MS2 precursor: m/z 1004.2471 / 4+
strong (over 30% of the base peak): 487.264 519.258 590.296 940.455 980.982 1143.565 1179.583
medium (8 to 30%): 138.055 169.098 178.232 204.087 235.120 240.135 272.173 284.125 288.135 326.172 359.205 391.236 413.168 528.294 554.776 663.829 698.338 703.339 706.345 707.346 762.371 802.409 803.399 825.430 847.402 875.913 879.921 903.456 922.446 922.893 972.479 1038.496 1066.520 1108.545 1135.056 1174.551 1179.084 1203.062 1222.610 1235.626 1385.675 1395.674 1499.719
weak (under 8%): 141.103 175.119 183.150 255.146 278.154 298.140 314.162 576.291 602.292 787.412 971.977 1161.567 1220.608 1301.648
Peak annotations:
175.119 y1
272.173 y2
359.205 y3
487.264 y4
602.292 y5
703.339 y6
802.409 y7
903.456 y8
1066.520 y9
1222.610 y11
1385.675 y12
1499.719 y13
847.402 y14^2+
875.913 y15^2+
980.982 y17^2+
1038.496 y18^2+
1143.565 y20^2+
1179.084 y21^2+
1235.626 y22^2+
235.120 b2
528.294 b5
825.430 b8
940.455 b9
519.258 b10^2+
1108.545 b11
554.776 b11^2+
1179.583 b12
590.296 b12^2+
663.829 b13^2+
707.346 b14^2+
255.146 y2-NH3
971.977 y17-H2O^2+
1135.056 y20-NH3^2+
314.162 b3-H2O
922.446 b9-H2O
1161.567 b12-H2O
1395.674 b14-H2O
698.338 b14-H2O^2+
141.103 int PA-CO
169.098 int PA
240.135 int PAA
284.125 int DPA
298.140 int PAE
326.172 int PLD
391.236 int PPPV
413.168 int PAED
576.291 int PLGH[+57.0215]N
972.479 y17-H2O^2+ isotope
Candidates, best first:
  HPPPVPAEDPAAFSMLAPLDPLGH[+57.0215]NYGVYTVTDQSPR 90%
Modifications: carbamidomethylation on H24; Explained intensity: 87%; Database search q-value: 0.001; From protein: Cartilage intermediate layer protein 2 (CILP2, Q8IUL8); Neutral mass: 4012.959 Da; Residues whose order the peaks leave open: H1-P2, P3-V5, P6-E8, P18-L19, P21-L22, G27-V28

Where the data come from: The biological source of the sample is Homo sapiens. The digestion used trypsin. Fragmentation by HCD; spectra measured on Orbitrap Fusion Lumos.